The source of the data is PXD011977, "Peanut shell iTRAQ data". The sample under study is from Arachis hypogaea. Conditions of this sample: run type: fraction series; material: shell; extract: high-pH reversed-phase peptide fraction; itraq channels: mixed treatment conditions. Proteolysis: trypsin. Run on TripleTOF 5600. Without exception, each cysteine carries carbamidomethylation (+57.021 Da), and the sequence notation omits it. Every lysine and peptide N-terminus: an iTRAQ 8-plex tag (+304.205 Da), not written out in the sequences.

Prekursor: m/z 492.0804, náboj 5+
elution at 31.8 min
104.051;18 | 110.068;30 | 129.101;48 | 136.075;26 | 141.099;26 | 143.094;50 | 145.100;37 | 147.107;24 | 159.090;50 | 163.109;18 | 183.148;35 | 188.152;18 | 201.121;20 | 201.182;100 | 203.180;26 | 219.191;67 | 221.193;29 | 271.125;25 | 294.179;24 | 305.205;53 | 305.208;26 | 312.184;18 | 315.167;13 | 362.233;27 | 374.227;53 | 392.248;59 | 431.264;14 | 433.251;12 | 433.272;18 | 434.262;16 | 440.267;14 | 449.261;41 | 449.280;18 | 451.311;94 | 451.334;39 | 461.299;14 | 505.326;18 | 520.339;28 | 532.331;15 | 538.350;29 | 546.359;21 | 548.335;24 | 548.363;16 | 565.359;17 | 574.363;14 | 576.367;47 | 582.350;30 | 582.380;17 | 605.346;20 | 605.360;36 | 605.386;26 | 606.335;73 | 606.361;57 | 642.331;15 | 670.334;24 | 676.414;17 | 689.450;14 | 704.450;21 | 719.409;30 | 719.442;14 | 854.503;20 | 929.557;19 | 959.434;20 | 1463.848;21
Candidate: SGVGVASMGVMRPELVMK
Certainty: very likely
Mods: only the fixed ones
Calculated monoisotopic mass: 2455.3575 Da
Share of listed intensity explained: 19%
Backbone bonds with an ion: 7 of 17
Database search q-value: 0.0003
Observed mass: 2455.366 Da
Order not fixed by the main ion series: V5-M8, G9-V16
Annotated peaks:
451.311	y1
582.350	y2
1463.848	y10
392.248	b1
449.261	b2
548.335	b3
605.360	b4
431.264	b2-H2O
520.339	a3
104.051	imm. M